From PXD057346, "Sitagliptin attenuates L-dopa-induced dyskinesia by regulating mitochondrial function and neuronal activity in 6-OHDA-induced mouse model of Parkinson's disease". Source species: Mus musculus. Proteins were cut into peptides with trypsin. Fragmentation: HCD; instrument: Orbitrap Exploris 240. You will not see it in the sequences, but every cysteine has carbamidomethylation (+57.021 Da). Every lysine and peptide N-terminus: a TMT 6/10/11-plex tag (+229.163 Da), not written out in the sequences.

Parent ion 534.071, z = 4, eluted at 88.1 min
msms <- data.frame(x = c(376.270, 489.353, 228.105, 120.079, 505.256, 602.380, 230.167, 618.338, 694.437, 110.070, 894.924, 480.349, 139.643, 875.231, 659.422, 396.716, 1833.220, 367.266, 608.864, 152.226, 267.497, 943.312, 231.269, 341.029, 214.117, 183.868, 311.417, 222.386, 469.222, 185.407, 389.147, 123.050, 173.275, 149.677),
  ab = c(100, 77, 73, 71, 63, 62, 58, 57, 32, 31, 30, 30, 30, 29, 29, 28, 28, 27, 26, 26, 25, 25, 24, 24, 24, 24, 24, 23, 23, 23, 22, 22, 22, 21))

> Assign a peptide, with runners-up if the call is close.
M[Oxidation]AGLQALEDIIKK
Match confidence: very high
Lower-ranked matches: none found

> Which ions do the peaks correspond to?
cleaved tag	230.167
y2++	367.266
y1	376.270
y4++	480.349
b3	505.256
y6++	602.380
b4	618.338
y8++	694.437

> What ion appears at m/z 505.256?
The signal at m/z 505.256 is annotated b3: the first 3 residues (MAG), charge 1+.